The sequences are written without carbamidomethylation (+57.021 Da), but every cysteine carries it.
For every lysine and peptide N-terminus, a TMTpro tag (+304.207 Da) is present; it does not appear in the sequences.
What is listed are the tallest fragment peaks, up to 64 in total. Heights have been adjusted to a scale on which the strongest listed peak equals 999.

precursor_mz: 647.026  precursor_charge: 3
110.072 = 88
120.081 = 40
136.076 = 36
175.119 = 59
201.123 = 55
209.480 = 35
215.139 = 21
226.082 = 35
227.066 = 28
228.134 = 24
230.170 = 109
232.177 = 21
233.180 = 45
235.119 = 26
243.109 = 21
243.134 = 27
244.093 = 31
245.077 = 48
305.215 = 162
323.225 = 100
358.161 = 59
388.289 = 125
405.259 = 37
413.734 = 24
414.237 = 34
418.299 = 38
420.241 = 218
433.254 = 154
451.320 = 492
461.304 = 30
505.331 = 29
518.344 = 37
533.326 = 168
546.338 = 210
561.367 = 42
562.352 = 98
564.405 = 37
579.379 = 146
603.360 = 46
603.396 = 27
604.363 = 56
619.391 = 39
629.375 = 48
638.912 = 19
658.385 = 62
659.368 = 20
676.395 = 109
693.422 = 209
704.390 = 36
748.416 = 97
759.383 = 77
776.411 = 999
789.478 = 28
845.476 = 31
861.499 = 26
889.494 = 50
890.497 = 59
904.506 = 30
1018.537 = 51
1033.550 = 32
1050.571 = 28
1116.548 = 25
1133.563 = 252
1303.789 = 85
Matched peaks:
451.320 y1
579.379 y2
693.422 y3
1050.571 y6
420.241 b1
533.326 b2
776.411 b4
889.494 b5
1018.537 b6
1133.563 b7
561.367 y2-H2O
562.352 y2-NH3
676.395 y3-NH3
789.478 y4-NH3
904.506 y5-NH3
1033.550 y6-NH3
759.383 b4-NH3
1116.548 b7-NH3
505.331 a2
748.416 a4
861.499 a5
215.139 int. EI-CO
226.082 int. NE-H2O
227.066 int. ED-H2O
228.134 int. IN
243.109 int. NQ
243.134 int. EI
244.093 int. NE
245.077 int. ED
358.161 int. IED
305.215 tag ion
Likeliest peptide: N[+0.9840]INEIEDLNQK
Estimated confidence: 0.99
Mods: deamidation on N1; Formula: C71[13C]14H141N17[15N]4O29; Theoretical neutral mass: 1938.0555 Da; Cleavages seen: 9 of 10; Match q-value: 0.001; Source protein: Troponin I, cardiac muscle (TNNI3, A0A9F2WJI2); Residues: 154-164; Taxon: Python bivittatus; Precursor neutral mass: 1938.056 Da; Order not shown by the fragments: N3-E4

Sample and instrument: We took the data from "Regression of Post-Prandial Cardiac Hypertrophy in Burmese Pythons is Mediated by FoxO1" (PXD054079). Organism: Python bivittatus. The study asks how post-prandial cardiac hypertrophy in Burmese pythons regresses during fasting after a meal. Python ventricular tissue from several feeding timepoints (2 pythons per timepoint, 2 preparations per ventricle) was profiled by TMT-based proteomics alongside transcriptomics, and FoxO1 function was tested in cultured cardiomyocytes treated with post-fed python plasma. Sample details: material: heart ventricle tissue; mixed: pooled feeding timepoints (TMT multiplex). enzyme=trypsin. Mass spectrometer: Q Exactive HF-X. Peaks come from MaxQuant's processed lists, in which most multiply charged fragments are given as 1+.